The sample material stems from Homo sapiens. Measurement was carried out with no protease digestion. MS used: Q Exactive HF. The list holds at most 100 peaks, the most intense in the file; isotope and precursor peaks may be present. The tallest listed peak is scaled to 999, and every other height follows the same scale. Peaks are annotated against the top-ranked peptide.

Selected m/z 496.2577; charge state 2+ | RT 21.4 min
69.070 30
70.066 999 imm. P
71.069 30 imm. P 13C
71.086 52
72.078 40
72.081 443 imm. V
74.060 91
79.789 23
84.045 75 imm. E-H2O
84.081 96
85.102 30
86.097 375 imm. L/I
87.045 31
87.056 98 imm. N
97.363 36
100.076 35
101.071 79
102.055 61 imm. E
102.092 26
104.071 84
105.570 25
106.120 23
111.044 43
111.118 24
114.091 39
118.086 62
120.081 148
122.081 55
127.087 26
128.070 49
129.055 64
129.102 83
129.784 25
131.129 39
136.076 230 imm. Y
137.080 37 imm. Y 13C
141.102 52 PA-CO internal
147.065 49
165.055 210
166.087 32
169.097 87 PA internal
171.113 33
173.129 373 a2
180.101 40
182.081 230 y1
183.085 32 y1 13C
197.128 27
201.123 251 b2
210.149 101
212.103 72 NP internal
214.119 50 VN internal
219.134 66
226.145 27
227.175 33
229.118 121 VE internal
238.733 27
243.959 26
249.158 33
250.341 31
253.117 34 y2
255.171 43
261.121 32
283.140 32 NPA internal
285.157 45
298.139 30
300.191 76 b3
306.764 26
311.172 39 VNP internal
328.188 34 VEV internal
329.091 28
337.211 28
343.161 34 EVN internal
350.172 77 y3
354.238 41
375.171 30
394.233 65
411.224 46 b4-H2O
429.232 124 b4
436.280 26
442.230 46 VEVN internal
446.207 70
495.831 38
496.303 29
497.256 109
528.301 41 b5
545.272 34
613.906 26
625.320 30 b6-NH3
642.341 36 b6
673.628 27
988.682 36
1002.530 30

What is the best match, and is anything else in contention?
SLVEVNPAY [firm, 99%]

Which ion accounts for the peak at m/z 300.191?
m/z 300.191, ion b3, the first 3 residues (SLV), charge 1+.